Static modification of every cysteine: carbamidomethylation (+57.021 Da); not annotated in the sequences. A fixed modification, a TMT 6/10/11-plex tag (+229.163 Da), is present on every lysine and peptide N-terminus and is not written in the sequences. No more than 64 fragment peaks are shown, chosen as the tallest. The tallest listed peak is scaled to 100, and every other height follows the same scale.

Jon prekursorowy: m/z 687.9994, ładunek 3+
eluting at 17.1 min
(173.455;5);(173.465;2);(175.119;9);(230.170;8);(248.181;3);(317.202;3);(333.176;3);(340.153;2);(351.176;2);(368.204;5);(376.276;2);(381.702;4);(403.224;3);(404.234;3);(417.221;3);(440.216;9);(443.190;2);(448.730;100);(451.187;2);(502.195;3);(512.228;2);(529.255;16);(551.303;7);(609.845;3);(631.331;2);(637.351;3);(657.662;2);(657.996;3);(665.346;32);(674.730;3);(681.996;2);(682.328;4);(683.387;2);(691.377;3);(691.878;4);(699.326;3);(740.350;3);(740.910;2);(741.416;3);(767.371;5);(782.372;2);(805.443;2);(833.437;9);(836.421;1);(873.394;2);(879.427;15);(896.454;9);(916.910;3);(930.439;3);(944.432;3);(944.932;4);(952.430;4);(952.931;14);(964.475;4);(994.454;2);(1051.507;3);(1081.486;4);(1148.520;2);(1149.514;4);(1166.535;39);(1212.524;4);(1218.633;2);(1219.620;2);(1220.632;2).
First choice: SSFNPAMSDPNRPPCR
Probability: 0.99
Modified residues: only the fixed ones
Molecular formula: C83[13C]4H137N26[15N]O27S2
Monoisotopic mass: 2060.9723 Da
Mass error: +2.0 ppm
Explained intensity: 78%
Bonds covered: 10 of 15
Protein match: Carboxypeptidase E (CPE, P16870)
Protein positions: 286-301
Protein's organism: Homo sapiens
Peptide ends: one end was not made by the enzyme
Peak identities: y1 (175.119), whole tag (230.170), b1 (317.202), internal-PNR (368.204), b2 (404.234), y7-17^2+ (440.216), y7^2+ (448.730), internal-PAMSD (502.195), y4-17 (512.228), y4 (529.255), b3 (551.303), a4 (637.351), b4 (665.346), parent-18^3+ (681.996), parent-17^3+ (682.328), y12^2+ (699.326), b12^2+ (767.371), y6-17 (782.372), a6 (805.443), b6 (833.437), y15^2+ (873.394), y7-17 (879.427), y7 (896.454), b15^2+ (944.432), b15^2+ iso1 (944.932), b7 (964.475), y8-17 (994.454), b8 (1051.507), y9-17 (1081.486), b9-18 (1148.520), b9-17 (1149.514), b9 (1166.535), y10-17 (1212.524)

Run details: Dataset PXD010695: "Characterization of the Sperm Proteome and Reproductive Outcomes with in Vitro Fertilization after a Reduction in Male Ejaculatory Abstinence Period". Taxon: Homo sapiens. The digesting enzyme was trypsin. Peptides were fragmented with HCD and the spectra were recorded on Orbitrap Fusion.